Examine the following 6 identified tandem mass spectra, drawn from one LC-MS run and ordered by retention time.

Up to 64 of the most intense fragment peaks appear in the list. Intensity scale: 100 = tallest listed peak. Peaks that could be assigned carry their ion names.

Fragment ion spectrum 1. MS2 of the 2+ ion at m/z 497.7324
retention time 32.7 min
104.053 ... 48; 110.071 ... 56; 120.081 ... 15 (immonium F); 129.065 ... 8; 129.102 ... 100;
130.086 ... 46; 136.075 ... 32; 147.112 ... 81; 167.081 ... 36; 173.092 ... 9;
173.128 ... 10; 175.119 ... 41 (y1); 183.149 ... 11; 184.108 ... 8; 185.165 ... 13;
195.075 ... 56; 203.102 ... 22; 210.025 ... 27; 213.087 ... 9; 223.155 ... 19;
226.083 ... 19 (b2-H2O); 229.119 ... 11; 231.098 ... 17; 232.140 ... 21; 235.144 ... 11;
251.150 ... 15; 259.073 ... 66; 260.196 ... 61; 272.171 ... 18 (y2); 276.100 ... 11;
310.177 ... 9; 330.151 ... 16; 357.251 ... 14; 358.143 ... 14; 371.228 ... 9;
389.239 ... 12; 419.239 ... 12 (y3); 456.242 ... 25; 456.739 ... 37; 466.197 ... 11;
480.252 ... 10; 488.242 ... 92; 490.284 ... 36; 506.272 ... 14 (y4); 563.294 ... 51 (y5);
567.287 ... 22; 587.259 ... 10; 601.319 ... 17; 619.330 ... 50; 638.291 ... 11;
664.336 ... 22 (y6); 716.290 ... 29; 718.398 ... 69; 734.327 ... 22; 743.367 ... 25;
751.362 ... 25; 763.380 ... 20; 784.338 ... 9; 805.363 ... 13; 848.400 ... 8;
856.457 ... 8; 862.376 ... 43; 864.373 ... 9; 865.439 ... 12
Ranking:
1. ENSTGSFPR - good, 90%
Modifications: none; Chemical formula: C41H63N13O16
Another precursor seems to contribute: QM(ox)VETELK (2+, m/z 497.25): y1 147.112, y2 260.196, b2 276.100, y3 389.239, y4 490.284, y5 619.330, y6 718.398

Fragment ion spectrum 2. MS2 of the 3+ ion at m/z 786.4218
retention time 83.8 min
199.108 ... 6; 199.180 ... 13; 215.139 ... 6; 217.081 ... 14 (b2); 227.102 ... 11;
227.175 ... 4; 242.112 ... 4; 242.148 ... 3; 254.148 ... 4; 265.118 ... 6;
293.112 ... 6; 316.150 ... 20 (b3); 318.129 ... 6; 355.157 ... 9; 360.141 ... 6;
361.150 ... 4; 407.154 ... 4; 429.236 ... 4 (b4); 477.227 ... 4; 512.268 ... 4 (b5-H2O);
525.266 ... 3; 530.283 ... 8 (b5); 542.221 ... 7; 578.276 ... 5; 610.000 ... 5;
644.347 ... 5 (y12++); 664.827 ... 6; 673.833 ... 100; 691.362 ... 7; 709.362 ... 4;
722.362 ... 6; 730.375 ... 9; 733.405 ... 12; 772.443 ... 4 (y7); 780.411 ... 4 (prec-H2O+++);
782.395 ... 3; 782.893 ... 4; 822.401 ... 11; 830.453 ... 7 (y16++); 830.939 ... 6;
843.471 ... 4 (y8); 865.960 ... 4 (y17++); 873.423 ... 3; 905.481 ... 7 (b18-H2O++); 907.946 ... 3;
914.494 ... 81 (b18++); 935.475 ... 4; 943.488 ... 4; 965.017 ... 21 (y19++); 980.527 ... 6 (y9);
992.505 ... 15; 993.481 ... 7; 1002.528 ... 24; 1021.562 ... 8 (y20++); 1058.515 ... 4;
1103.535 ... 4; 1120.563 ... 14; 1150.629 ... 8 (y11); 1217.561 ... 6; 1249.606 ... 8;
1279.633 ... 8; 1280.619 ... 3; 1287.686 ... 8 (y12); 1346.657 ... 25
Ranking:
1. TDVLTPAGTTIHGLHALEQGGLR - firm, 99%
Modifications: none; Chemical formula: C102H169N31O33
Another precursor seems to contribute: ILPEQGLMLTGSADK (2+, m/z 786.92): b2 227.175, y5 477.227, y6 578.276, y7 691.362, y8 822.401, y10 992.505, y11 1120.563, y12 1249.606, y13 1346.657

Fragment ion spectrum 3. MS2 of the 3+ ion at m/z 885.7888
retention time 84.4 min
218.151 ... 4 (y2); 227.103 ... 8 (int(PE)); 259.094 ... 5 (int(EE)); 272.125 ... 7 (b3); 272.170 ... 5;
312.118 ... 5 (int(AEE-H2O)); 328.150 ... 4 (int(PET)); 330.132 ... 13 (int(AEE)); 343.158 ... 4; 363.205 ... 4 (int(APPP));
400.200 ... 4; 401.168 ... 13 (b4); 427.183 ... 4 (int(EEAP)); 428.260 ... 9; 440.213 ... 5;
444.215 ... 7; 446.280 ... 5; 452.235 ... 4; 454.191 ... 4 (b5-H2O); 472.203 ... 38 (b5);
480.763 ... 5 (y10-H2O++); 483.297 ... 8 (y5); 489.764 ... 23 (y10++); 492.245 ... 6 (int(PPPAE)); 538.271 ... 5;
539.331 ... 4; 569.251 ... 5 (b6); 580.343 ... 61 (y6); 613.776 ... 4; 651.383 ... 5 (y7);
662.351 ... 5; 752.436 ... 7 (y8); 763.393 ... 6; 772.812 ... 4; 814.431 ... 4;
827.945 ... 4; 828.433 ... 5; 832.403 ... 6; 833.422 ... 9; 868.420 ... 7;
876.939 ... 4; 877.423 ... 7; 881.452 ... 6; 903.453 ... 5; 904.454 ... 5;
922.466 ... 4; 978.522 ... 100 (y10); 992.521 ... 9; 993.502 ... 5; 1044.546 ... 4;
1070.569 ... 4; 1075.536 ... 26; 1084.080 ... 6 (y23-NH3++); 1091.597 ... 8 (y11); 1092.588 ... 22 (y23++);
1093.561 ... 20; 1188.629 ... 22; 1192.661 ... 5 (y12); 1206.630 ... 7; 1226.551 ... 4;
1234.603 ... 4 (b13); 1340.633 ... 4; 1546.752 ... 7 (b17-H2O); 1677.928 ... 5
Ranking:
1. AAEEAPPPAEGLTSAATIPETAPPPAAK - good, 90%
Modifications: none; Chemical formula: C117H187N29O41

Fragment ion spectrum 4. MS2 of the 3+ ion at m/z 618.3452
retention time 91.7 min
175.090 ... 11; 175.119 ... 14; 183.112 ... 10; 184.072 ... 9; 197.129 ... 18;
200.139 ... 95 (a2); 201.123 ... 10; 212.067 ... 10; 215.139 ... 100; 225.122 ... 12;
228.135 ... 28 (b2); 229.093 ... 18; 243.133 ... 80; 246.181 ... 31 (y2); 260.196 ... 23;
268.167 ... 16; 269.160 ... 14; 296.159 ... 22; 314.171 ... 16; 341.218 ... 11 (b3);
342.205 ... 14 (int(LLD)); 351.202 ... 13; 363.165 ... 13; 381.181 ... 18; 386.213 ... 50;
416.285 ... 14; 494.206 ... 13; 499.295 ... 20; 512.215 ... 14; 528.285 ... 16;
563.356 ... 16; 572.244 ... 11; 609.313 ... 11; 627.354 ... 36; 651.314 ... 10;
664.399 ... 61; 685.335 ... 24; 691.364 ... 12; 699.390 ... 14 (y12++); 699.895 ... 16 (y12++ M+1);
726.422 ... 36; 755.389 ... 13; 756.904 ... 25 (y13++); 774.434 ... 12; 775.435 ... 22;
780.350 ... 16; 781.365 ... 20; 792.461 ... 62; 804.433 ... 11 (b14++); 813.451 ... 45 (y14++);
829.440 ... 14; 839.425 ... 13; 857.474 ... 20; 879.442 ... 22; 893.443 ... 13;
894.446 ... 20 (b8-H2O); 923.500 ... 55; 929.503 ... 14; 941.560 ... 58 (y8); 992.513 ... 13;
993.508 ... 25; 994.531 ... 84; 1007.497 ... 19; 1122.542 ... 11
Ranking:
1. NLLDGYHVPELIKDVK - good, 90%
Modifications: none; Chemical formula: C85H137N21O25
Another precursor seems to contribute: ELAMQTFGVLK (2+, m/z 618.84): b2 243.133, y2 260.196, b3 314.171, y4 416.285, y5 563.356, y6 664.399, y7 792.461, y8 923.500

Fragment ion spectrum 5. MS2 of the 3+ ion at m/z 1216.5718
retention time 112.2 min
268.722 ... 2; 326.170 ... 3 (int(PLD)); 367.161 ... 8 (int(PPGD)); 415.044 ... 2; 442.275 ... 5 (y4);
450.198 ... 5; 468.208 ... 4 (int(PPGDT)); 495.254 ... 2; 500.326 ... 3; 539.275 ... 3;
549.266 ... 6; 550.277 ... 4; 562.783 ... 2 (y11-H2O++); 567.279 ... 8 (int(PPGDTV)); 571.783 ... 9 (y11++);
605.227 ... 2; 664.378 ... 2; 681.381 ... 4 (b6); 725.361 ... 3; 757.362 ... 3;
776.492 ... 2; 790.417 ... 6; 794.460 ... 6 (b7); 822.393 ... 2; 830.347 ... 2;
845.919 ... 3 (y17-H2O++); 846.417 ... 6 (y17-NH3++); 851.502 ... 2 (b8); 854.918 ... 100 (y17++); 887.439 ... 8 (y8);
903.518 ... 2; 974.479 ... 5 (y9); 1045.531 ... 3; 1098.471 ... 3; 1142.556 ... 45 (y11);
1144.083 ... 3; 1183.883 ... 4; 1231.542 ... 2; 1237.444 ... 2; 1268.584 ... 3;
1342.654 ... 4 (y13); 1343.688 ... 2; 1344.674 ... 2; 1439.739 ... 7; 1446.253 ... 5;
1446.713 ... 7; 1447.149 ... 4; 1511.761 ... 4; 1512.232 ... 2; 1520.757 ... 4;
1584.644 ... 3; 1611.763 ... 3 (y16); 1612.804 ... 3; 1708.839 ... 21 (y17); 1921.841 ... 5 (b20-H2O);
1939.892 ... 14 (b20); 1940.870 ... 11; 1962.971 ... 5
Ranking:
1. LLEPLDLGGGDEDESEAAGAPPGDTVPASPC(cam)STPLGR - good, 90%
Modifications: carbamidomethylation on C31; Chemical formula: C153H243N41O60S

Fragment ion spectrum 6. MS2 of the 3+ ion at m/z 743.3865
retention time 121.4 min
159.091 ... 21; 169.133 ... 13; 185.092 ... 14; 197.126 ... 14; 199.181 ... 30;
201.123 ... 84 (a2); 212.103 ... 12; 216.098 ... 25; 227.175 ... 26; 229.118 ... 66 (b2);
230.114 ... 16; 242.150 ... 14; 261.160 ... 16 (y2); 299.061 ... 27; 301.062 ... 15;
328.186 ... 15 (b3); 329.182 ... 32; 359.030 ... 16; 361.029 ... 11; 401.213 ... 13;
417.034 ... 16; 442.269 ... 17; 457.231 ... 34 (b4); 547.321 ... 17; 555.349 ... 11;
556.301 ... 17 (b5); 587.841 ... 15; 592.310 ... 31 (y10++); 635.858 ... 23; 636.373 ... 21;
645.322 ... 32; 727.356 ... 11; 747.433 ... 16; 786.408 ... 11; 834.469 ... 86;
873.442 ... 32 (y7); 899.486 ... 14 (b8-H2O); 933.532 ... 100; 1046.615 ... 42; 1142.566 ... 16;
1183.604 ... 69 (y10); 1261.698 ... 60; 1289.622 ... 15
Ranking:
1. DIVEVLFTQPNVELNQQNK - good, 90%
Modifications: none; Chemical formula: C98H158N26O33

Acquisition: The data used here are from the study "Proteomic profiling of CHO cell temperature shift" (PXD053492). Origin (species): Cricetulus griseus. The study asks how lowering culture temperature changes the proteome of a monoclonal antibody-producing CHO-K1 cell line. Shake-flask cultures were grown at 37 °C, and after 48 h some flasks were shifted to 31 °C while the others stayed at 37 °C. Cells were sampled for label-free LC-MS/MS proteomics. Proteins were subjected to digestion with trypsin. MS/MS on Orbitrap Eclipse, fragmentation by HCD.